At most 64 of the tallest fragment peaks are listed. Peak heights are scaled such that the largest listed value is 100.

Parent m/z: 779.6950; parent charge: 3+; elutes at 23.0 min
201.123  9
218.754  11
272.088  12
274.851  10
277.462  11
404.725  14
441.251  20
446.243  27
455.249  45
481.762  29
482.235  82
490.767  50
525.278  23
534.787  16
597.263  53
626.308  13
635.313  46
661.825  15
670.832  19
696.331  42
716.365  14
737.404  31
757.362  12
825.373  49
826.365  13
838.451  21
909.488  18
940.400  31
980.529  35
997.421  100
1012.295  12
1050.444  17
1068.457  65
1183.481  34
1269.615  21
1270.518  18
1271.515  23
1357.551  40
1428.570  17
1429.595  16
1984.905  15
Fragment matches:
mz,ion
482.235,y4
597.263,y5 +D
696.331,y6 +V
825.373,y7 +E
940.400,y8 +D
997.421,y9 +G
1068.457,y10 +A
1183.481,y11 +D
1270.518,y12 +S
1357.551,y13 +S
737.404,b6
838.451,b7 +T
909.488,b8 +A
455.249,b8^2
980.529,b9 +A
490.767,b9^2
1269.615,b12 +SSD
635.313,b12^2
670.832,b13^2 +A
1050.444,y10-H2O
446.243,b8-H2O^2
481.762,b9-H2O^2
525.278,b10-H2O^2
626.308,b12-H2O^2
661.825,b13-H2O^2
201.123,int. TV
1271.515,y12 isotope
Likeliest peptide: RKHTVDTAASSDAGDEVDGSYR
Estimated confidence: 99%
Alternative assignments: none close
PTMs: none
Formula: C94H149N31O39
Calculated monoisotopic mass: 2336.0629 Da
Matched intensity: 83%
Backbone bonds with an ion: 13 of 21
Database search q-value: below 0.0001
Source protein: Uncharacterized protein (CTHT_0055120, G0SBX3)
Observed mass: 2336.063 Da

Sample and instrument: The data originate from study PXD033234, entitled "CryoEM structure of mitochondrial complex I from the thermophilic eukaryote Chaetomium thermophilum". Sample: Thermochaetoides thermophila. Mitochondrial complex I was purified from the thermophilic fungus Chaetomium thermophilum for a cryo-EM structure study. A single proteomic run checks the protein composition of the purified complex. The sample: material: purified mitochondrial complex I. Cleavage enzyme: trypsin. Instrument = Orbitrap Fusion Lumos; fragmentation = HCD.